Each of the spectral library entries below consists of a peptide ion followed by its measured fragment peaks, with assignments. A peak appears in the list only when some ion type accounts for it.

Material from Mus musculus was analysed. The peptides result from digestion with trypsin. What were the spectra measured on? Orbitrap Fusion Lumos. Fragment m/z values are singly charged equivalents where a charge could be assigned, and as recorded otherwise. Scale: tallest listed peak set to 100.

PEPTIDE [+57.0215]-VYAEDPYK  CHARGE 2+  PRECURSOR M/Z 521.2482
129.102;59.2 <a1>
136.076;6.8 <immonium Y>
147.113;5.8 <y1>
292.165;48.3 <a2>
320.160;11.2 <b2>
407.228;37.3 <y3>
635.266;5.9 <b5>
651.298;9.7 <y5>
722.334;100.0 <y6>
885.397;73.4 <y7>
1041.492;21.3 <p>
Assignment confidence: 85%